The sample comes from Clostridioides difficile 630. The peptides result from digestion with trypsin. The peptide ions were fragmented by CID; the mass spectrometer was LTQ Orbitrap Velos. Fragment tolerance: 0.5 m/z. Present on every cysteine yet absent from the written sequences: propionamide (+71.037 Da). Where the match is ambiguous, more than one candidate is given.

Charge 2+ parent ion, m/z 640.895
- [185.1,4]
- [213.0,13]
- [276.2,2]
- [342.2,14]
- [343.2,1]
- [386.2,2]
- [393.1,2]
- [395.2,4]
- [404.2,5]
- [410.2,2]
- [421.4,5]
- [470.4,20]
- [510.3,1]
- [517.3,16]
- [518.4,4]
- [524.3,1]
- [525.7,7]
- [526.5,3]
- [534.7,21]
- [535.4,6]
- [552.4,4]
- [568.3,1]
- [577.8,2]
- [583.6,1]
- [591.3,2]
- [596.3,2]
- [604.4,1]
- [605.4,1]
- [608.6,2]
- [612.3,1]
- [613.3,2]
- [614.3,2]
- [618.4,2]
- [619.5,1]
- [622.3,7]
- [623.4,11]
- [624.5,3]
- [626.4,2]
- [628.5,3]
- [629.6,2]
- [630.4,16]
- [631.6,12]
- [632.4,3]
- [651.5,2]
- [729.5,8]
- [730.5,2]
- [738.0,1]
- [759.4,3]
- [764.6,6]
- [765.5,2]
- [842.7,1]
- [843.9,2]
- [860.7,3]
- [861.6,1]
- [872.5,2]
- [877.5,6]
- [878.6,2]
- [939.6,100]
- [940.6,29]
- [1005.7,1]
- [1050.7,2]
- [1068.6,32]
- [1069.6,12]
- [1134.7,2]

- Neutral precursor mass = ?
  1279.775 Da, from (m/z − 1.00728) × 2.

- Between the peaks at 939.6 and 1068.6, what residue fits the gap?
  Between the peaks lies a gap of 129.0, matching glutamate (E), for which the residue mass is 129.0.

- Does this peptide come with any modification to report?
  No, there is none to report.

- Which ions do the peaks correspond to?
  404.2 y3 +QEK, 517.3 y4 +L, 630.4 y5 +I, 729.5 y6 +V, 939.6 y8 +PI, 470.4 y8++, 1068.6 y9 +E, 534.7 y9++, 591.3 y10++ +L, 213.0 b2 +VL, 342.2 b3 +E, 552.4 b5 +PI, 651.5 b6 +V, 764.6 b7 +I, 877.5 b8 +L, 613.3 y5-NH3, 421.4 b4-H2O, 185.1 a2, 623.4 a6, 518.4 y4 13C, 730.5 y6 13C, 765.5 b7 13C, 878.6 b8 13C, 940.6 y8 13C, 1069.6 y9 13C

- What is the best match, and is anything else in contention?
  #1 VLEPIVILQEK (0.99)

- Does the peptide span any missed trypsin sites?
  The peptide contains none.